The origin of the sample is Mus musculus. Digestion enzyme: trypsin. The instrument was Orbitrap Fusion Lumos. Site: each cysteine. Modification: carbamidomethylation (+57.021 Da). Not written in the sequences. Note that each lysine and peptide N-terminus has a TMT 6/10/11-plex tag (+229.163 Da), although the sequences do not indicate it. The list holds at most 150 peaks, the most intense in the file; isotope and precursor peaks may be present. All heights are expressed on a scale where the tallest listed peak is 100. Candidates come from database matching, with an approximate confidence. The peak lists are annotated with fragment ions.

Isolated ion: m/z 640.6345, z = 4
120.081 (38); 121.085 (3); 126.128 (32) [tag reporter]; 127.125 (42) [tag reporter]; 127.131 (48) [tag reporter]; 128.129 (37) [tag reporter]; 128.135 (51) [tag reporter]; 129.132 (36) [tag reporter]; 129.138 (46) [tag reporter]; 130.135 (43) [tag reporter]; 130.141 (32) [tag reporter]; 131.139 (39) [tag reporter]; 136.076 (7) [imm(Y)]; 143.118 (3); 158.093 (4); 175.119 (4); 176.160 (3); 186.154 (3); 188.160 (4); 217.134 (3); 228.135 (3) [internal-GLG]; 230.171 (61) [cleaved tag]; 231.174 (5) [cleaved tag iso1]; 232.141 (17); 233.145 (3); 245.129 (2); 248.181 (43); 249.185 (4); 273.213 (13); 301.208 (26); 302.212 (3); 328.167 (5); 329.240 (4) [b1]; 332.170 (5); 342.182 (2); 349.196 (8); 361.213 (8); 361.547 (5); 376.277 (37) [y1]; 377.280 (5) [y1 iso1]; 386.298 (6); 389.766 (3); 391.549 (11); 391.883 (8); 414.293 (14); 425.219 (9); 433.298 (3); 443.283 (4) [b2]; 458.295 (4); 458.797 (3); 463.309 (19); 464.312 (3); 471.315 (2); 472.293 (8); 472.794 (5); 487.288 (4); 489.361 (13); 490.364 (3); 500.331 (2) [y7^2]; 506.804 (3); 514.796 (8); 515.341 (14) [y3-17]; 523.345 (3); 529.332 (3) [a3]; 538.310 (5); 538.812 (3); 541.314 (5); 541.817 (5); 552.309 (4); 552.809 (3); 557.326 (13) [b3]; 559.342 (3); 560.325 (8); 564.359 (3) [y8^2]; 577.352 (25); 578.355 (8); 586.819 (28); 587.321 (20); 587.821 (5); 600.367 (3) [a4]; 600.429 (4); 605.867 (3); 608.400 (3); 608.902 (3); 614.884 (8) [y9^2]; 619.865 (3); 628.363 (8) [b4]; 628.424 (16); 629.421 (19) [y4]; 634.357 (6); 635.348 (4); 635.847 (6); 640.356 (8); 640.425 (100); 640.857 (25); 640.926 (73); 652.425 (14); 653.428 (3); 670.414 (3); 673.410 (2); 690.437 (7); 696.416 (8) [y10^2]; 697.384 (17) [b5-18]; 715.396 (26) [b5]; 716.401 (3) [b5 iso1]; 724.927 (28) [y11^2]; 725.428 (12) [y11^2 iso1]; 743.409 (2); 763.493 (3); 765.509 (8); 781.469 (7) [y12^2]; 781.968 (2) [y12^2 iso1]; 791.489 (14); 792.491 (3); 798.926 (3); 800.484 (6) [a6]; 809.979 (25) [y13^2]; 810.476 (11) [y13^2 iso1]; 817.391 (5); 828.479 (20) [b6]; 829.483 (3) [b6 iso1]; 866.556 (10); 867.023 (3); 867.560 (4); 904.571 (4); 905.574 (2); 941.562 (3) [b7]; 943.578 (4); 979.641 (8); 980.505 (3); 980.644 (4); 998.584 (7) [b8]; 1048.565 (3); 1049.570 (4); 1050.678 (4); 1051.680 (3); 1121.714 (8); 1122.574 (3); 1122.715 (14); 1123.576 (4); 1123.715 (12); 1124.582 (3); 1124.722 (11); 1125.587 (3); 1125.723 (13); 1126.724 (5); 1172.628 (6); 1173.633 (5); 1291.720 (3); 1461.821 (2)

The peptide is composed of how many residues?
Residue count: 20.

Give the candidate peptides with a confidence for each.
* VNNASLIGLGYTQTLRPGVK (confident, 99%)

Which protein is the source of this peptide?
Non-selective voltage-gated ion channel VDAC3 (Vdac3, Q60931), residues 237 to 256.